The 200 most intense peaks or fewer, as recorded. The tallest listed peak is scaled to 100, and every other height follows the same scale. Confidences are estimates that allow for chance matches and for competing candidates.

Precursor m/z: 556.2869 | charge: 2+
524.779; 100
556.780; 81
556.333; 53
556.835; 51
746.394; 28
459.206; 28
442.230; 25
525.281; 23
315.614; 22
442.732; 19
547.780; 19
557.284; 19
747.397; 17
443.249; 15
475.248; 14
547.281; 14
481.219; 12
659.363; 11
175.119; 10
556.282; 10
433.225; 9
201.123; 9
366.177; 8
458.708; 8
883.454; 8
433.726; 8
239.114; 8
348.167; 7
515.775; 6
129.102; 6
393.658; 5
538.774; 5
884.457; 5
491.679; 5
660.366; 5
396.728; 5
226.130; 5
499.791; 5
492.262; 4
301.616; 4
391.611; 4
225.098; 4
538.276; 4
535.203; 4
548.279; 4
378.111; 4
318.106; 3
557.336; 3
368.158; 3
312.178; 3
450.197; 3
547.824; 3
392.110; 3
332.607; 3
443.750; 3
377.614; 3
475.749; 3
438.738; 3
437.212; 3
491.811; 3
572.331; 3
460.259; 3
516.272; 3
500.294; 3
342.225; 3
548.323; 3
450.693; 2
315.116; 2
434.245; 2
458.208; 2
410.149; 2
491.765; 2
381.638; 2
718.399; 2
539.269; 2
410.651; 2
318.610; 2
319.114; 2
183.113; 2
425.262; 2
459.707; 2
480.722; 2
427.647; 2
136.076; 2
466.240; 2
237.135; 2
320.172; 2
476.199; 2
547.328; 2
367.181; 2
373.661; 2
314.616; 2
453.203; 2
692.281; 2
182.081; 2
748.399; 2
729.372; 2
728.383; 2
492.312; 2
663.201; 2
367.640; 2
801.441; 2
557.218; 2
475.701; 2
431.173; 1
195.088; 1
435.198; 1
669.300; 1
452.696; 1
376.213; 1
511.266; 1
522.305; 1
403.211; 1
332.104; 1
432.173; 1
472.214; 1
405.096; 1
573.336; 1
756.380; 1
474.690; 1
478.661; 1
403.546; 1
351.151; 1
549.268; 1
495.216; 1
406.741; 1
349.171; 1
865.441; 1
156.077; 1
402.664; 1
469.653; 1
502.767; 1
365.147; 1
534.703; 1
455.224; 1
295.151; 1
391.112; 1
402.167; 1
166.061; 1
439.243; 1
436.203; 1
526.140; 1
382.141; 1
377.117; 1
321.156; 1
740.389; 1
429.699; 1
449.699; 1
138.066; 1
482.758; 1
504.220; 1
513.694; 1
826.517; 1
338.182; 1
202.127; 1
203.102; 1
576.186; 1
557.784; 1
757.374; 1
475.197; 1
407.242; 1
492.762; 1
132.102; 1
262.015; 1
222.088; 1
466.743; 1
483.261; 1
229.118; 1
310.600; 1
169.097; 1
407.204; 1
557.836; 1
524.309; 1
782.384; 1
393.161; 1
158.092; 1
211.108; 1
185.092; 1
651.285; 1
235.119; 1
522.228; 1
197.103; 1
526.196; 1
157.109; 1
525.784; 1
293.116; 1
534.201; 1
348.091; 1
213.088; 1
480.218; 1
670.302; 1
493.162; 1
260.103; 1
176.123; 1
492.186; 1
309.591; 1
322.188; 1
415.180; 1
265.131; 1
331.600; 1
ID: EVHSSFIHR - 99%
Precursor error: +2.0 ppm; Intensity explained: 27%; Bonds covered: 8 of 8; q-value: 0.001; Protein: Bone morphogenetic protein 7 (BMP7, P18075); Taxon: Homo sapiens; Precursor neutral mass: 1110.559 Da; Order taken from the database: none
Fragment ions: 157.109 is y1-H2O; 158.092 is y1-NH3; 175.119 is y1; 176.123 is y1 isotope; 201.123 is a2; 202.127 is a2 isotope; 211.108 is b2-H2O; 229.118 is b2; 295.151 is y2-NH3; 312.178 is y2; 338.182 is a3; 348.167 is b3-H2O; 349.171 is b3-H2O isotope; 366.177 is b3; 367.181 is b3 isotope; 425.262 is y3; 433.225 is y7-H2O 2+; 433.726 is y7-H2O 2+ isotope; 435.198 is b4-H2O; 442.230 is y7 2+; 442.732 is y7 2+ isotope; 482.758 is y8-H2O 2+; 483.261 is y8-H2O 2+ isotope; 491.765 is y8 2+; 522.228 is b5-H2O; 547.281 is p-H2O 2+; 547.780 is p-H2O 2+ isotope; 548.279 is p-H2O 2+ 2nd isotope; 556.282 is p 2+; 572.331 is y4; 573.336 is y4 isotope; 659.363 is y5; 660.366 is y5 isotope; 669.300 is b6-H2O; 670.302 is b6-H2O isotope; 728.383 is y6-H2O; 729.372 is y6-NH3; 746.394 is y6; 747.397 is y6 isotope; 748.399 is y6 2nd isotope; 782.384 is b7-H2O; 865.441 is y7-H2O; 883.454 is y7; 884.457 is y7 isotope

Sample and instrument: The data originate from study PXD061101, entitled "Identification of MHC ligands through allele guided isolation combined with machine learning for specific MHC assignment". The analysed material came from Homo sapiens. No protease step here; the peptides were measured undigested. Spectra were acquired by HCD fragmentation; the instrument was Q Exactive.